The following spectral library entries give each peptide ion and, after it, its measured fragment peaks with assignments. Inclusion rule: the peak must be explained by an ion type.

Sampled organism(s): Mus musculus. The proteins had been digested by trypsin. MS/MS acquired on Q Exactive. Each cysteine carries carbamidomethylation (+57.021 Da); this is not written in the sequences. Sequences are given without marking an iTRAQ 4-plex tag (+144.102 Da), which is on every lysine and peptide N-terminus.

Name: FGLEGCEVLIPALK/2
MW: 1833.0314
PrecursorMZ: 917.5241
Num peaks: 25
120.081 19 imm F
141.102 5 PA-CO internal
145.108 26 whole tag
169.097 11 PA internal
282.181 5 IPA internal
291.215 59 y1
292.179 11 b1
349.199 8 b2
389.148 6 CEV internal
404.298 34 y2
434.288 32 a3
446.169 6 GCEV internal
462.283 23 b3
475.336 13 y3
572.389 100 y4
591.327 29 b4
648.346 14 b5
685.475 9 y5
780.380 9 a6
808.376 14 b6
909.427 9 a7
937.422 46 b7
1008.492 8 a8
1036.489 30 b8
1149.574 14 b9
Reliability: almost certain

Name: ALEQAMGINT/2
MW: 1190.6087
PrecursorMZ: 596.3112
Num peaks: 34
102.055 2 y1-H2O
104.053 11 imm M
120.065 6 y1
143.118 14 GI-CO internal
145.108 4 whole tag
171.113 5 GI internal
188.151 4 a1
189.069 3 MG internal
216.098 43 y2-H2O
216.146 12 b1
217.082 43 y2-NH3
228.134 3 IN internal
234.108 18 y2
285.156 3 GIN internal
301.235 4 a2
302.152 2 MGI internal
329.230 15 b2
330.165 2 y3-NH3
371.192 2 LEQ internal
386.203 3 y4-H2O
430.278 7 a3
458.273 37 b3
558.336 11 a4
568.321 3 b4-H2O
586.331 81 b4
629.373 8 a5
639.358 7 b5-H2O
640.344 3 b5-NH3
657.369 100 b5
760.414 5 a6
788.409 20 b6
817.438 2 a7
828.403 3 b7-NH3
845.430 50 b7
Reliability: almost certain

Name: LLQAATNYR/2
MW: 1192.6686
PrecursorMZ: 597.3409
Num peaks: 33
136.076 18 imm Y
145.108 54 whole tag
158.092 11 y1-NH3
175.119 36 y1
216.098 5 TN internal
230.198 24 a1
242.150 6 LQ internal
250.119 4 NY-CO internal
258.193 46 b1
271.140 3 QAA internal
278.114 3 NY internal
313.187 5 LQA internal
321.156 15 y2-NH3
338.182 8 y2
371.278 13 b2
435.199 10 y3-NH3
452.226 5 y3
471.342 7 a3
499.337 26 b3
536.246 5 y4-NH3
553.274 11 y4
570.374 19 b4
588.830 5 prec-NH3 2+
624.310 27 y5
641.411 10 b5
678.322 4 y6-NH3
695.348 57 y6
724.449 4 b6-H2O
805.396 9 y7-H2O
806.380 18 y7-NH3
823.406 64 y7
919.462 6 y8-NH3
936.490 100 y8
Reliability: almost certain